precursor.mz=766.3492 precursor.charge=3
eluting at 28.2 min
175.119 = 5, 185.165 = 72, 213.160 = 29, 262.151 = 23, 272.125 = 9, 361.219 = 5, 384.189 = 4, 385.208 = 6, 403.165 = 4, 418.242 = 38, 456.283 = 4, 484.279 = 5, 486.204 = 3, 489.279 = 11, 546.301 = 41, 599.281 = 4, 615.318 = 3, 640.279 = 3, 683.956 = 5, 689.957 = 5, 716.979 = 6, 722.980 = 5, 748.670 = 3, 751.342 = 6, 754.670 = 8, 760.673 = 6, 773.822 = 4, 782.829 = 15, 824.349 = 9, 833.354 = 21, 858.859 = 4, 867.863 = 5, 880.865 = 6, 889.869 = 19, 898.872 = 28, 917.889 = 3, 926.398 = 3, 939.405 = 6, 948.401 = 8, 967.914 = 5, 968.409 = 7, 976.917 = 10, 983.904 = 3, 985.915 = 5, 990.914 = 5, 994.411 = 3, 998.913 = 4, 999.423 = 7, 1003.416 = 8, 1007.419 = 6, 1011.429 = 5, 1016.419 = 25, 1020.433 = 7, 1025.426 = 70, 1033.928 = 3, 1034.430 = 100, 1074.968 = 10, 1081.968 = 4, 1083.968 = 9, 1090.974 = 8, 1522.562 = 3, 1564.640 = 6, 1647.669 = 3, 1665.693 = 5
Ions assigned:
mz,ion
175.119,y1
262.151,y2
361.219,y3
418.242,y4
489.279,y5
546.301,y6
985.915,y21(2+)
213.160,b2
898.872,y19-18(2+)
948.401,y20-18(2+)
976.917,y21-18(2+)
1034.430,y22-17(2+)
1083.968,y23-17(2+)
185.165,a2
760.673,p-17(3+)
384.189,int PGTGA
Sequence: LVNGVM[Oxidation]TCESPGTGATNCGAGVSR
Assignment confidence: 0.50
Also possible: LVNGVMTCESP[Oxidation]GTGATNCGAGVSR (confidence 0.40)
Positional isomers that this scan does not fully resolve.
Protein's organism: Ferrimicrobium acidiphilum
Observed mass: 2296.026 Da

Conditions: Taxon: Ferrimicrobium acidiphilum DSM 19497. Peptides were produced with trypsin as the protease. Measured on Orbitrap Fusion (HCD).